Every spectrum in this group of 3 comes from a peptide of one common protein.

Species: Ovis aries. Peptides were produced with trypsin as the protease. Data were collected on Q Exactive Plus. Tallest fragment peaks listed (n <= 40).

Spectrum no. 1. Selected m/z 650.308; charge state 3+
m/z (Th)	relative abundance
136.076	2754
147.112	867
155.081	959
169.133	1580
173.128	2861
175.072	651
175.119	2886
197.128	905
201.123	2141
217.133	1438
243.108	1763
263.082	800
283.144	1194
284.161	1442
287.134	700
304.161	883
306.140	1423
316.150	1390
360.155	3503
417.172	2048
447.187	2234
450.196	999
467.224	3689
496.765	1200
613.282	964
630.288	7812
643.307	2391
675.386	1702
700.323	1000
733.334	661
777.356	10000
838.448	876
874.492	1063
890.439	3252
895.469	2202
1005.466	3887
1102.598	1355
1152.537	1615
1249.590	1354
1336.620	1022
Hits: {"SSNQPVSPFDIFYYER": "high, 99%"}
Peaks accounted for: y5 = 777.356, y4 = 630.288, y7 = 1005.466, y3 = 467.224, int(PFD) = 360.155, y6 = 890.439, y1 = 175.119, immonium Y = 136.076, int(PVSPFD) = 643.307, int(SPFD) = 447.187, b4 = 417.172, int(NQ) = 243.108, y8 = 1152.537, int(PV-CO) = 169.133, int(PVS) = 284.161, y9 = 1249.590, y10 = 1336.620, b7 = 700.323, y3-NH3 = 450.196, int(PV) = 197.128, y2 = 304.161, y2-NH3 = 287.134, b2 = 175.072

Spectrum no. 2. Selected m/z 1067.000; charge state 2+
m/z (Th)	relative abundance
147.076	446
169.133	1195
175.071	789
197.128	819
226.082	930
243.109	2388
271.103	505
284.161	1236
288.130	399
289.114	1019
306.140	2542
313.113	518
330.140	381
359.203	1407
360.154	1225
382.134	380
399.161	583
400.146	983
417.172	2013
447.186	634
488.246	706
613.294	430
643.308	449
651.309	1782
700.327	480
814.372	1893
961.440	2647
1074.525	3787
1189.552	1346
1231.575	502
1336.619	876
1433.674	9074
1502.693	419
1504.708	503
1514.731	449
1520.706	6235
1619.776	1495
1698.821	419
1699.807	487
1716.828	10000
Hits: {"SSNQPVSPFDIFYYERPS": "high, 99%"}
Peaks accounted for: y14 = 1716.828, y11 = 1433.674, y12 = 1520.706, y8 = 1074.525, y7 = 961.440, int(NQ) = 243.109, b4 = 417.172, y6 = 814.372, y5 = 651.309, y13 = 1619.776, y3 = 359.203, y9 = 1189.552, int(PVS) = 284.161, int(PFD) = 360.154, int(PV-CO) = 169.133, b3 = 289.114, b4-NH3 = 400.146, y10 = 1336.619, int(PV) = 197.128, b2 = 175.071, y4 = 488.246, int(SPFD) = 447.186, b4-H2O = 399.161, b3-H2O = 271.103, y14-NH3 = 1699.807, b7 = 700.327, int(PVSPFD) = 643.308, a2 = 147.076, b6 = 613.294, y14-H2O = 1698.821, y12-H2O = 1502.693, int(SNQ) = 330.140

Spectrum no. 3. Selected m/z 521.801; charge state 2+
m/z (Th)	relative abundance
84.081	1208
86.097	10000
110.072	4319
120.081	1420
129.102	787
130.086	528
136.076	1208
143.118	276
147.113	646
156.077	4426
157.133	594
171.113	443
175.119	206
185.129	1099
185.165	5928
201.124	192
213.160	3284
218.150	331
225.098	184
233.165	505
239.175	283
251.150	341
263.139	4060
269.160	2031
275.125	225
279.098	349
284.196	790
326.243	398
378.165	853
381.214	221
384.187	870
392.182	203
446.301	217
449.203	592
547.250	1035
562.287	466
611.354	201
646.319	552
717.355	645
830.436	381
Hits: {"IVLAVYDLH": "high, 99%"}
Peaks accounted for: immonium L/I = 86.097, a2 = 185.165, y1 = 156.077, immonium H = 110.072, int(VY) = 263.139, b2 = 213.160, y2 = 269.160, immonium Y = 136.076, int(LA) = 185.129, y4 = 547.250, y3 = 384.187, int(VYD) = 378.165, int(VLA) = 284.196, y6 = 717.355, int(LA-CO) = 157.133, int(AVYD) = 449.203, y5 = 646.319, int(AV) = 171.113, b3 = 326.243, y7 = 830.436, int(YD) = 279.098, y2-H2O = 251.150, int(AV-CO) = 143.118, int(YDL) = 392.182

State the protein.
CUB domain-containing protein (JEQ12_011725, A0A836CSK9).

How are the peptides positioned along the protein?
SSNQPVSPFDIFYYER (116-131), SSNQPVSPFDIFYYERPS (116-133), IVLAVYDLH (183-191).

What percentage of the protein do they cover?
11% of the sequence (27 out of 252 residues).